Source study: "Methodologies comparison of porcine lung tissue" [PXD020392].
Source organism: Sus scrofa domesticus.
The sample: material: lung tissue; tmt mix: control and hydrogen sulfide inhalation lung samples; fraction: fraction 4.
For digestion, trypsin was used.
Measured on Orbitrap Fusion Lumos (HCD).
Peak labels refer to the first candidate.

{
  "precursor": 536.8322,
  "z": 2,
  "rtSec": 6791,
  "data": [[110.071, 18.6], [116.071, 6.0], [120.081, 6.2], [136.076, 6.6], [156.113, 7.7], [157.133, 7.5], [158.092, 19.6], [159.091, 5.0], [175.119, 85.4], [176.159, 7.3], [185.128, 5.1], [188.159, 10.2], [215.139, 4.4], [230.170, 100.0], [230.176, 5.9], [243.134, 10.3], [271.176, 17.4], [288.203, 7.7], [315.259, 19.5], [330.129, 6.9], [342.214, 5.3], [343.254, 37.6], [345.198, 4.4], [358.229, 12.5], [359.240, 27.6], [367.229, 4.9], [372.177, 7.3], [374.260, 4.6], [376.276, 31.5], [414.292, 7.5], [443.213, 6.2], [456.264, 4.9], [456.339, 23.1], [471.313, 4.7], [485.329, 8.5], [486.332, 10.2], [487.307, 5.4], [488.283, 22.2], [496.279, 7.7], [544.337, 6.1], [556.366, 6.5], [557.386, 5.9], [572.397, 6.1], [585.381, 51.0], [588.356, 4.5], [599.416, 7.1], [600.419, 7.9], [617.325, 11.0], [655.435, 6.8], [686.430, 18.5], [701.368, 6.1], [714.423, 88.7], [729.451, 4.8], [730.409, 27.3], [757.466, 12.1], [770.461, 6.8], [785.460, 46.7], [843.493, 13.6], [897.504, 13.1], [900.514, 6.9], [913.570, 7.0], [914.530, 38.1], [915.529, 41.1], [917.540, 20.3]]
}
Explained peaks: 230.170 whole tag; 714.423 b_4; 175.119 y_1; 585.381 b_3; 785.460 b_5; 343.254 b_1; 359.240 y_3; 730.409 y_6; 456.339 b_2; 488.283 y_4; 158.092 y_1-NH3; 315.259 a_1; 686.430 a_4; 271.176 y_2-NH3; 757.466 a_5; 617.325 y_5; 243.134 internal-LE; 288.203 y_2; 157.133 internal-AL-CO; 372.177 internal-LEE; 330.129 internal-EEA; 443.213 internal-LEEA; 557.386 a_3; 342.214 y_3-NH3; 185.128 internal-AL; 215.139 internal-LE-CO
Putative IDs:
1) [TMT6plex]-LLEEALR, probability 0.50
2) [TMT6plex]-ILEEAIR, probability 0.50
Observed mass: 1071.650 Da